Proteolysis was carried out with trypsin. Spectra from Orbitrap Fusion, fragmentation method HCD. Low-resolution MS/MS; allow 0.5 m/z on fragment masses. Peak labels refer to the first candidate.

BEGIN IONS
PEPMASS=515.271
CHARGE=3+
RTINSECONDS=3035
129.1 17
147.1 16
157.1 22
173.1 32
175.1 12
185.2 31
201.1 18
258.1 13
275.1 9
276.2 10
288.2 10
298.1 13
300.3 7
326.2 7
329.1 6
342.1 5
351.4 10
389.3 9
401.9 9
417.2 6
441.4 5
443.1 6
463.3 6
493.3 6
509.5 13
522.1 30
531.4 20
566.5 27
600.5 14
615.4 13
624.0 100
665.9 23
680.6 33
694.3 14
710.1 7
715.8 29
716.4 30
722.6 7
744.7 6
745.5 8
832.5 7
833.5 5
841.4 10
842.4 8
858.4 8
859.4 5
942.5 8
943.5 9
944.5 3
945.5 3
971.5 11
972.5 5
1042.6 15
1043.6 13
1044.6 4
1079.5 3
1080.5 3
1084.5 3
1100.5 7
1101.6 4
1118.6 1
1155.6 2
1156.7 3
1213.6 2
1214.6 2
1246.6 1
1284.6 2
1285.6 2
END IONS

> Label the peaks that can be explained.
147.1 is y1 +K | 276.2 is y2 +E | 389.3 is y3 +L | 745.5 is y7 | 566.5 is y10++ +TER | 1246.6 is y11 +D | 624.0 is y11++ | 680.6 is y12++ +I | 715.8 is y13++ +A | 185.2 is b2 +[Acetyl]-AA | 298.1 is b3 +I | 971.5 is b9 | 1084.5 is b10 +L | 1155.6 is b11 +A | 129.1 is y1-H2O | 157.1 is a2 | 258.1 is y2-H2O or b5++ | 509.5 is parent-H2O+++ | 972.5 is b9 M+1

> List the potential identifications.
[Acetyl]-AAIDTERDGLALEK
Match probability: 99%

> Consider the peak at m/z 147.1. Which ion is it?
m/z 147.1 is assigned as y1, that is, the last residue (K), charge 1+.

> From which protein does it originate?
Arginine/serine-rich coiled-coil protein 2 (Rsrc2, S4R2L4), residues 2 to 15.

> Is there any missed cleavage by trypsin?
1, after R7.

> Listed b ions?
b2, b3, b9, b10 and b11.